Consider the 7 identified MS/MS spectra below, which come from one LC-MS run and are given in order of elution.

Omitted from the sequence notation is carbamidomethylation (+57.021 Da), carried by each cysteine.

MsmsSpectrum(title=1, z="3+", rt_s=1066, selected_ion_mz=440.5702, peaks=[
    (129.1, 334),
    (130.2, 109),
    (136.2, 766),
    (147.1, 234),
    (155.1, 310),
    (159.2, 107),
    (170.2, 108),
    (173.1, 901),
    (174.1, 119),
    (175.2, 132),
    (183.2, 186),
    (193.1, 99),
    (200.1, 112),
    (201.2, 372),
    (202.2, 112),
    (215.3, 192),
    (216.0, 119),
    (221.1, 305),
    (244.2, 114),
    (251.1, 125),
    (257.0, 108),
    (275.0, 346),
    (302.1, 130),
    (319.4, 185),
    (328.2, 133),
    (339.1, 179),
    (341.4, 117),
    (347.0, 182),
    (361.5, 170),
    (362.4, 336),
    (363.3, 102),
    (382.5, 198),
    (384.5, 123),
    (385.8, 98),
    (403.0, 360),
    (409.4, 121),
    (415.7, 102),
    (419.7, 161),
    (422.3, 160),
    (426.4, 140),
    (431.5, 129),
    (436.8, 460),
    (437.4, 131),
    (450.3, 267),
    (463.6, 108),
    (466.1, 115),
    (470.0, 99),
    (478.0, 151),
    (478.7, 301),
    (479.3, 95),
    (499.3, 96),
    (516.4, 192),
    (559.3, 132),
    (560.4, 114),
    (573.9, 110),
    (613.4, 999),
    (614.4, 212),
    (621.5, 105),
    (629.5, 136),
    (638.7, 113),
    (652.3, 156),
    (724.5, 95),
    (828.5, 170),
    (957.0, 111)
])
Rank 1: AEYGASQPLKGAK
Assignment confidence: near certain, 99%
Annotated peaks:
y1: 147.1
y3: 275.0
y5: 516.4
y6: 613.4
y8: 828.5
y10^2: 478.7
b2: 201.2
b8^2: 403.0
y1-H2O: 129.1
y2-H2O: 200.1
y5-NH3: 499.3
y7-NH3: 724.5
a2: 173.1
y9^2 or b9-H2O^2: 450.3
imm(Y): 136.2
y6 isotope: 614.4

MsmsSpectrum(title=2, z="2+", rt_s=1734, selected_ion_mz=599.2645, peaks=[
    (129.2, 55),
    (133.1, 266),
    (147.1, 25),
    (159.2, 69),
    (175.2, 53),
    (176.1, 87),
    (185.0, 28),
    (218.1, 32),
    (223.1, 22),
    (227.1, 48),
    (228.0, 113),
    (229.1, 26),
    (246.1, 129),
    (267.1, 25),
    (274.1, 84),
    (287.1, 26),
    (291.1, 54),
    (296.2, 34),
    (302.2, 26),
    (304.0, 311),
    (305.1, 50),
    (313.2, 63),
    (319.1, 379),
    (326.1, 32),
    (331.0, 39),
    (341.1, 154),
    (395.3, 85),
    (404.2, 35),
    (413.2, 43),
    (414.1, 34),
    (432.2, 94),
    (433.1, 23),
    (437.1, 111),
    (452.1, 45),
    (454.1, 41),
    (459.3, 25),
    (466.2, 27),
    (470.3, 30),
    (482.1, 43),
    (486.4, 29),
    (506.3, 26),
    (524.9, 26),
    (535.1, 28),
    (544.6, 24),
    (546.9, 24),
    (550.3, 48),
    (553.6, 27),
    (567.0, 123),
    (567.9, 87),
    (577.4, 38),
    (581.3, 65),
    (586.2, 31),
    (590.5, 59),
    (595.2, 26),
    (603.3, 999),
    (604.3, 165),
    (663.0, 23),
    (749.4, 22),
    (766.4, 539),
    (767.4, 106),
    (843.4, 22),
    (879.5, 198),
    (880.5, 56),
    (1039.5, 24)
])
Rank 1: TGCLYPSDER
Assignment confidence: near certain, 99%
Annotated peaks:
y1: 175.2
y2: 304.0
y4: 506.3
y5: 603.3
y6: 766.4
y7: 879.5
y8: 1039.5
b2: 159.2
b3: 319.1
b4: 432.2
b5: 595.2
y2-NH3: 287.1
y5-NH3: 586.2
y6-NH3: 749.4
a3: 291.1
a4: 404.2
b4 isotope: 433.1
y5 isotope: 604.3
y6 isotope: 767.4
y7 isotope: 880.5

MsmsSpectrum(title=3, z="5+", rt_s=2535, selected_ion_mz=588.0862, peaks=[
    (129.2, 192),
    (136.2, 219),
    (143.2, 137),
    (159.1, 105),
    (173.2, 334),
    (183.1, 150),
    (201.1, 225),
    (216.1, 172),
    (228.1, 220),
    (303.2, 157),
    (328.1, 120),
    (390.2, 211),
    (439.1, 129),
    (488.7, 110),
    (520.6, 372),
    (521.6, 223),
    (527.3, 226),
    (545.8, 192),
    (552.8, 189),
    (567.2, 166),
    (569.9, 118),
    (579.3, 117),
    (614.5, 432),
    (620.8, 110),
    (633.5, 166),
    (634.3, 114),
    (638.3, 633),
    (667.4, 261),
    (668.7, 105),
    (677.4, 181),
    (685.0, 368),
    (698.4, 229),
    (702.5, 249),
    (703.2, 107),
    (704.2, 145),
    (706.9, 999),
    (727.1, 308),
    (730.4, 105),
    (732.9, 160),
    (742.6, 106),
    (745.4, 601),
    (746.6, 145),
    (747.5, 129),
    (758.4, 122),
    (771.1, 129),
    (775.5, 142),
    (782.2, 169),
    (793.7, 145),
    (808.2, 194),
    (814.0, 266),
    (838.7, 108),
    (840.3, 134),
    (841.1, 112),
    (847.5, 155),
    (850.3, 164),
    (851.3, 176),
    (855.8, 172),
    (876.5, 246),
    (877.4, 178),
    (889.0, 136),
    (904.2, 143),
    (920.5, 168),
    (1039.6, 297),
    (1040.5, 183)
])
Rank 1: ISAVQKDENGADKQVNSIYMMSHSGAR
Assignment confidence: near certain, 99%
Annotated peaks:
y3: 303.2
y4: 390.2
y5: 527.3
y6: 614.5
y7: 745.4
y8: 876.5
y9: 1039.6
y9^2: 520.6
y12^2: 677.4
y13^2: 727.1
b2: 201.1
a2: 173.2
imm(Y): 136.2
y7 isotope: 746.6
y8 isotope: 877.4
y9 isotope: 1040.5

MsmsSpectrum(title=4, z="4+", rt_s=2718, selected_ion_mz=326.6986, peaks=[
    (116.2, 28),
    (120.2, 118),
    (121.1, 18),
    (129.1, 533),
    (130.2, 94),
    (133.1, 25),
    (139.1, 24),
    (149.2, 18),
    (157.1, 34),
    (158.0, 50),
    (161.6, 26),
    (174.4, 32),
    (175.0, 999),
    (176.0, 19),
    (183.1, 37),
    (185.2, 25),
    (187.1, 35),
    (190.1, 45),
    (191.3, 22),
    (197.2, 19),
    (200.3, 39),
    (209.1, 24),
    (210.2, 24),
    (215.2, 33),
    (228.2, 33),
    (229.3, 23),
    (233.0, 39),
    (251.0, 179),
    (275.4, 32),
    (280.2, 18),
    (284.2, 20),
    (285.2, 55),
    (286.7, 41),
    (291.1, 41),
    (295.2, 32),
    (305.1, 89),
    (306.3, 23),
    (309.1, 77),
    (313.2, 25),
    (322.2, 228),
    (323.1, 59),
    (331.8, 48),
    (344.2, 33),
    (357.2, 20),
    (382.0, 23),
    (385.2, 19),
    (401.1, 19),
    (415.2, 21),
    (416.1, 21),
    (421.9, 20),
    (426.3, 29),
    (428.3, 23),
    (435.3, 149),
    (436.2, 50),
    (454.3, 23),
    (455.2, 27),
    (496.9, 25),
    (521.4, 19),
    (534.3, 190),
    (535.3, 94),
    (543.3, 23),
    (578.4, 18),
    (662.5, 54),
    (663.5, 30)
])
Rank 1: AKLDDVKVIFR
Assignment confidence: near certain, 99%
Annotated peaks:
y1: 175.0
y2: 322.2
y3: 435.3
y4: 534.3
y5: 662.5
b3: 313.2
b4: 428.3
b5: 543.3
y2-NH3: 305.1
imm(F): 120.2
y3 isotope: 436.2
y5 isotope: 663.5

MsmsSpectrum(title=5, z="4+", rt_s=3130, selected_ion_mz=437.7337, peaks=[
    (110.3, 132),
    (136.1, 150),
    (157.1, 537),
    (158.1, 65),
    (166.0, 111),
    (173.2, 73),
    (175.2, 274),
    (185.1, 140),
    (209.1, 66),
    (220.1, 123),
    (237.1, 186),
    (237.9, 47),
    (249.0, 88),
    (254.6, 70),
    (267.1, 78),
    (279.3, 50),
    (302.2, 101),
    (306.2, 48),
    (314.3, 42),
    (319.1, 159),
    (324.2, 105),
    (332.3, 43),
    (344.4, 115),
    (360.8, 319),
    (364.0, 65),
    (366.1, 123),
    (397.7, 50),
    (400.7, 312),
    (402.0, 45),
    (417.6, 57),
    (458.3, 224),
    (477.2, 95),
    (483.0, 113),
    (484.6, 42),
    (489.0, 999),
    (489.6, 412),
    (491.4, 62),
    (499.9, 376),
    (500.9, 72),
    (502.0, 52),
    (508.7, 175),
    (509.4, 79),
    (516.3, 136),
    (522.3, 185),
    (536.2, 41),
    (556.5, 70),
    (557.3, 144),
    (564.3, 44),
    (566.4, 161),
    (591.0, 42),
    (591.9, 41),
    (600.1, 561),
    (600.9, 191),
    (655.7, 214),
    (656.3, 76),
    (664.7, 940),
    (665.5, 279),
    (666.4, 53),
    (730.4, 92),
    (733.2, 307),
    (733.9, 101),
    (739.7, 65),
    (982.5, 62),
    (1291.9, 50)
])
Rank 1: ALVHESIYDRFIER
Assignment confidence: near certain, 99%
Annotated peaks:
y1: 175.2
y3^2: 209.1
y4: 564.3
y5^2: 360.8
y7^2: 499.9
y8^2: 556.5
y9^2: 600.1
y9^3: 400.7
y10^2: 664.7
y11^2: 733.2
y11^3: 489.0
b2: 185.1
b6^2: 319.1
y9-H2O^2: 591.0
a2 or y1-H2O: 157.1
y12^3 or a5: 522.3
imm(H): 110.3
imm(Y): 136.1

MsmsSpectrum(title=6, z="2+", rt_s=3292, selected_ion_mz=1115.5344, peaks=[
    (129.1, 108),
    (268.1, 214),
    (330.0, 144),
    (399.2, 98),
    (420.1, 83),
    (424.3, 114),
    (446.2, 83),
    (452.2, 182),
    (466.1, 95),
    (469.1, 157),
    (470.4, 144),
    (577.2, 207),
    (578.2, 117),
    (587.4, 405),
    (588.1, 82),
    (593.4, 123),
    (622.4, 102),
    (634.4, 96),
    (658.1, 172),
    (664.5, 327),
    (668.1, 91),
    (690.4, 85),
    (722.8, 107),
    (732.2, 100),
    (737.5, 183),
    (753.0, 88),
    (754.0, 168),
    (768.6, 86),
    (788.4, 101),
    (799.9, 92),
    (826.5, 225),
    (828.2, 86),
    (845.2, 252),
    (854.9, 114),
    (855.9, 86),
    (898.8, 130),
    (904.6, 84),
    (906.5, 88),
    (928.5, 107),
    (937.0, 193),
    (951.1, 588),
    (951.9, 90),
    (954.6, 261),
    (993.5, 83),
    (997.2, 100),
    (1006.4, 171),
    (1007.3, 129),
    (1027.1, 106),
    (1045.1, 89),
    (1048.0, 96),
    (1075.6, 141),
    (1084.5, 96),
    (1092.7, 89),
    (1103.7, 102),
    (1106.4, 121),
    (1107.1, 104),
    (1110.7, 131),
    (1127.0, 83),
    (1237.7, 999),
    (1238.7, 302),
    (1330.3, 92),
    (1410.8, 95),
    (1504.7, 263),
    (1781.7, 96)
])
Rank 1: TDIPDPSPAVPADQPAAPEGER
Assignment confidence: very likely, 90%
Annotated peaks:
y5: 587.4
y8: 826.5
y9: 954.6
y12: 1237.7
y15: 1504.7
y15^2: 753.0
y17^2: 845.2
y19^2: 951.1
b3: 330.0
b10: 993.5
a4: 399.2
prec-H2O^2: 1106.4
y12 isotope: 1238.7

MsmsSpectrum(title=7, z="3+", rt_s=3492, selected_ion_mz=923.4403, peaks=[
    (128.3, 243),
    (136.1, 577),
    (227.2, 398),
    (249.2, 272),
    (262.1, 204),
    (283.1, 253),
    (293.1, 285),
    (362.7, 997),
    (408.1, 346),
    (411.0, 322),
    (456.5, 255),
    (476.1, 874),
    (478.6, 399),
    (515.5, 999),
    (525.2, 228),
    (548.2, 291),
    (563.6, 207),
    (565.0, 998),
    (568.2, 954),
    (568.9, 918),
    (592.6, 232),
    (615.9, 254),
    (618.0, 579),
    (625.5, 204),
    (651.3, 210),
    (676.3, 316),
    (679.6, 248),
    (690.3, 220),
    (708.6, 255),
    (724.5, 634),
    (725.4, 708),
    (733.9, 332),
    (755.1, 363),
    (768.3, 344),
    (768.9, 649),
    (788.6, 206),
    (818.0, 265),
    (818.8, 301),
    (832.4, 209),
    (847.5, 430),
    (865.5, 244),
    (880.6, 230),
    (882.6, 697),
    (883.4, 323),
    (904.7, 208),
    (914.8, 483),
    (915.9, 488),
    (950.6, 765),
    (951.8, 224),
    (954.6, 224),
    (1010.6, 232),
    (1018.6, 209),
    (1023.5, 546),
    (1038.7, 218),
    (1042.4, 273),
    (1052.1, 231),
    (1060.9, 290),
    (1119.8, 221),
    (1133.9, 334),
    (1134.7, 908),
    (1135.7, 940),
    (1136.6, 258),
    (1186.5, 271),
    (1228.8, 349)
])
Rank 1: VHAYGGPEAM[Oxidation]VYEDVPSPEPGPGQIR
Assignment confidence: very likely, 90%
Annotated peaks:
y7: 724.5
y9: 950.6
y9^2: 476.1
y11: 1134.7
y11^2: 568.2
b6^2: 293.1
b9: 882.6
b10^2: 515.5
b11^2: 565.0
b14^2: 768.3
b15^2: 818.0
imm(Y): 136.1
b9 isotope: 883.4
y9 isotope: 951.8

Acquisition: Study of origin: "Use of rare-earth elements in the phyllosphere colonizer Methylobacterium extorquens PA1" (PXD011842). The sample derives from Methylorubrum extorquens PA1. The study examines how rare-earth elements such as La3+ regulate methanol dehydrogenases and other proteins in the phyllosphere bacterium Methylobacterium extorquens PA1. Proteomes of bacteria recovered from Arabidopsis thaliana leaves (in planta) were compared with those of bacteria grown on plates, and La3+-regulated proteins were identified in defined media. Sample conditions: strain: PA1; material: bacterial cells; setting: in planta (Arabidopsis thaliana phyllosphere). The enzyme used for digestion was trypsin. Peptides were fragmented with HCD and the spectra were recorded on Orbitrap Fusion. Low-resolution MS/MS; allow 0.5 m/z on fragment masses.